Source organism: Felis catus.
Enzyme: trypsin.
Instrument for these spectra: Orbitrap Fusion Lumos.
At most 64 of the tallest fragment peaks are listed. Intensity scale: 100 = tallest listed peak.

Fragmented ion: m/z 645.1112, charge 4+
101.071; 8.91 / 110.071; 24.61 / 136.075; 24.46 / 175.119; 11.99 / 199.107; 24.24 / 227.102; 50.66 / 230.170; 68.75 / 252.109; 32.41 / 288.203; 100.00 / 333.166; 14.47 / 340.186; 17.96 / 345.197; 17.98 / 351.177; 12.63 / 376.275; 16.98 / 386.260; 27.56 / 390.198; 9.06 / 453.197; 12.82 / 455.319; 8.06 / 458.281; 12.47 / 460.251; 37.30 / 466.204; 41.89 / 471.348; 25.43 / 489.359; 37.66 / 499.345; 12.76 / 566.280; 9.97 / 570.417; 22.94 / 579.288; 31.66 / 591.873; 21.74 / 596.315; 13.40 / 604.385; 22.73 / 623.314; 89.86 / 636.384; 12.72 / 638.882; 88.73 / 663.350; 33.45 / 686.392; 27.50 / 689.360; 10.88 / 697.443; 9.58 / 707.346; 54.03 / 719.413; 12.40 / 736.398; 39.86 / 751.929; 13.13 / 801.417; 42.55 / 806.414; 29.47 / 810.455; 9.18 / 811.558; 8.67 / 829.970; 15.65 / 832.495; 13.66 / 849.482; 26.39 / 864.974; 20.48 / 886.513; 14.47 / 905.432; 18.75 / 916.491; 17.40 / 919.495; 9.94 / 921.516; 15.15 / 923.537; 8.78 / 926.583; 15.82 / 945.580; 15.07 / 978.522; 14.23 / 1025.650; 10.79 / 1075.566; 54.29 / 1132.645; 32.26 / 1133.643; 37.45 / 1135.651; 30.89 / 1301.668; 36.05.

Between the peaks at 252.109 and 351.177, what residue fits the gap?
Peak-to-peak difference 99.068; matches valine (V), residue mass 99.068.

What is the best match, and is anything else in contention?
1. HNVDLQVLK[+229.1629]PEPELLYGDLR: very high

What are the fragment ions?
m/z 101.071: immonium Q
m/z 110.071: immonium H
m/z 136.075: immonium Y
m/z 175.119: y1
m/z 199.107: PE-CO internal
m/z 227.102: PE internal
m/z 230.170: whole tag
m/z 252.109: b2
m/z 288.203: y2
m/z 333.166: b3-H2O
m/z 340.186: PEL internal
m/z 351.177: b3
m/z 453.197: PEPE internal
m/z 455.319: K[+229.1629]P internal
m/z 460.251: y4
m/z 466.204: b4
m/z 471.348: LK[+229.1629] internal
m/z 566.280: PEPEL internal
m/z 570.417: VLK[+229.1629] internal
m/z 579.288: b5
m/z 623.314: y5
m/z 638.882: b9 2+
m/z 697.443: LK[+229.1629]PE internal
m/z 707.346: b6
m/z 736.398: y6
m/z 751.929: b11 2+
m/z 806.414: b7
m/z 829.970: y12 2+
m/z 849.482: y7
m/z 864.974: b13 2+
m/z 886.513: y13 2+
m/z 919.495: b8
m/z 921.516: b14 2+
m/z 978.522: y8
m/z 1301.668: y11

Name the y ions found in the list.
y1, y2, y4, y5, y6, y7, y8, y11, y12 and y13.